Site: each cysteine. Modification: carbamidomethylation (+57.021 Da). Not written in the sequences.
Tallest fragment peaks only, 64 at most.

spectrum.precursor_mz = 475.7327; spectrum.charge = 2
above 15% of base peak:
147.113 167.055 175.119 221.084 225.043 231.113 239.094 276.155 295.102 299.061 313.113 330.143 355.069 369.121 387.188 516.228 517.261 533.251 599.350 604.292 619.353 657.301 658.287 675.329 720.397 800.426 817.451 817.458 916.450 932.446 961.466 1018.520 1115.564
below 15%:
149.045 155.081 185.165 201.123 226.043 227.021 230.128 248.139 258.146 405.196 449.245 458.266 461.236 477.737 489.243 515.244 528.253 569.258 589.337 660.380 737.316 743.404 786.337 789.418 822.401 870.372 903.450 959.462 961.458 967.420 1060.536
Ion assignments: 147.113 -> y1; 276.155 -> y2; 405.196 -> y3; 533.251 -> y4; 604.292 -> y5; 675.329 -> y6; 822.401 -> y7; 258.146 -> y2-H2O; 387.188 -> y3-H2O; 515.244 -> y4-H2O; 516.228 -> y4-NH3; 330.143 -> b3-NH3; 528.253 -> b5-H2O; 657.301 -> b6-H2O; 658.287 -> b6-NH3; 786.337 -> b7-H2O; 248.139 -> a2
Assignment: QFAAQEEK
Match probability: 0.99
Elemental formula: C41H63N11O15; Calculated mass: 949.4505 Da; Stretches of unproven order: none

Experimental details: Material from Homo sapiens was analysed. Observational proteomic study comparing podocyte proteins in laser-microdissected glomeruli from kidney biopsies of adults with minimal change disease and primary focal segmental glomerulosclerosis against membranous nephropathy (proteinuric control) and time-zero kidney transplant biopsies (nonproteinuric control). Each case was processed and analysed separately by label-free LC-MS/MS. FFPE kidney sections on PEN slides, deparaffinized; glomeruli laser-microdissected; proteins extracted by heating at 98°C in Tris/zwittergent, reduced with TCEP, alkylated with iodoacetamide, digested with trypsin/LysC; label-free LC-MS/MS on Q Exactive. Sample details: material: kidney glomeruli (laser-microdissected, FFPE biopsy); clinical group: membranous nephropathy. Enzyme used for proteolysis: trypsin. Run on Q Exactive.